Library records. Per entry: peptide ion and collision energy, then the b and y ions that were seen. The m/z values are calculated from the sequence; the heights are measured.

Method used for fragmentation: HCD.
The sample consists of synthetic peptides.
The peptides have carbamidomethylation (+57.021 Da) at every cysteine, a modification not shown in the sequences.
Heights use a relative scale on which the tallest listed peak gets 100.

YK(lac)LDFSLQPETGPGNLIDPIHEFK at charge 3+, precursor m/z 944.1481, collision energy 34
147.113 15 y1+
294.181 17 y2+
337.187 3 y5++
364.187 69 b2+
385.713 4 y6++
423.224 8 y3+
477.271 11 b3+
560.283 38 y4+
592.298 8 b4+
673.367 3 y5+
690.370 5 y12++
718.880 5 y13++
739.366 5 b5+
769.404 3 y14++
770.420 100 y6+
826.398 9 b6+
860.415 3 b15++
882.452 11 y16++
885.446 28 y7+
998.531 25 y8+
1067.541 5 b8+
1111.615 14 y9+
1225.658 6 y10+
1282.679 6 y11+
1293.636 6 b10+
1379.732 19 y12+
1436.753 15 y13+
1537.801 11 y14+
1605.780 3 b14+
1666.844 2 y15+
1763.896 19 y16+

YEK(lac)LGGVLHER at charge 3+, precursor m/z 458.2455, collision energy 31
175.119 50 y1+
221.114 9 y3++
277.656 9 y4++
304.162 16 y2+
355.701 7 y6++
384.212 36 y7++
440.754 20 y8++
441.220 100 y3+
493.229 19 b3+
540.812 14 y9++
554.305 36 y4+
599.809 7 b10++
605.333 7 y10++
606.313 1 b4+
653.373 9 y5+
663.335 4 b5+
710.394 11 y6+
720.356 4 b6+
767.416 48 y7+
819.425 7 b7+
880.500 14 y8+
1080.616 1 y9+

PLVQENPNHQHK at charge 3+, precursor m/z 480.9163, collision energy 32
147.113 35 y1+
211.144 100 b2+
284.172 20 y2+
310.213 19 b3+
380.696 28 y6++
412.230 8 y3+
437.718 9 y7++
438.271 14 b4+
502.239 11 y8++
515.259 3 b9++
566.268 31 y9++
579.289 4 b10++
615.802 62 y10++
647.818 2 b11++
663.332 12 y5+
672.344 27 y11++
681.357 8 b6+
760.385 36 y6+
778.409 3 b7+
874.428 25 y7+
892.452 1 b8+
1003.470 20 y8+
1131.529 4 y9+
1157.570 1 b10+
1230.597 1 y10+